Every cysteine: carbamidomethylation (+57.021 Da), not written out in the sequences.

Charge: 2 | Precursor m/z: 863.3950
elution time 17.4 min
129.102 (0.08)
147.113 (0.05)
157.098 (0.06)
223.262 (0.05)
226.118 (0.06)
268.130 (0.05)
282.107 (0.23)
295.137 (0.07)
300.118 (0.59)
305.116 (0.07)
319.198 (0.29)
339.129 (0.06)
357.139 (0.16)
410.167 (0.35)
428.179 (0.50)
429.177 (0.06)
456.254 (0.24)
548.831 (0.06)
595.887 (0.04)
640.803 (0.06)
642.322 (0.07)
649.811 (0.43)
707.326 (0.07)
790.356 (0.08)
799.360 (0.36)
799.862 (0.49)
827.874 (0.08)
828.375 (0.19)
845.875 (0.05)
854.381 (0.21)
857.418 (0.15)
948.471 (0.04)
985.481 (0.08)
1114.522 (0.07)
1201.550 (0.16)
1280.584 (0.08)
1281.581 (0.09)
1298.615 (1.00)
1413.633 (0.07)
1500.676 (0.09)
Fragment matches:
y_1 147.11
y_3 319.20
y_4 456.25
y_7 857.42
y_8 985.48
y_9 1114.52
y_10 1201.55
y_11 1298.62
y_11²⁺ 649.81
y_12 1413.63
y_12²⁺ 707.33
y_13 1500.68
y_14²⁺ 799.36
y_15²⁺ 827.87
b_3 226.12
b_5 428.18
b_15²⁺ 790.36
y_1-H2O 129.10
y_11-H2O 1280.58
y_11-NH3 1281.58
y_11-H2O²⁺ 640.80
b_4-H2O 295.14
b_5-H2O 410.17
parent-H2O²⁺ 854.38
PSD-H2O internal 282.11
PSD internal 300.12
GPSD internal 357.14
y_14²⁺ iso1 799.86
Candidate: AGPSDPSEQTNWHTAK
P(correct): 99%
Theoretical neutral mass: 1724.7754 Da
Mass error: +0.0 ppm
Cleavages seen: 12 of 15
From protein: non-specific serine/threonine protein kinase (PSYICH_LOCUS4557, A0A9P0CR31)
Residues the ladder does not order: T10-W12, T14-A15

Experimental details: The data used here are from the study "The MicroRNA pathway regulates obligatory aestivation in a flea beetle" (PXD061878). Source organism: Psylliodes chrysocephalus. Sample details: material: whole body, adult females (pool of 4). Peptides were generated by digestion with trypsin. Spectra from Q Exactive, fragmentation method HCD.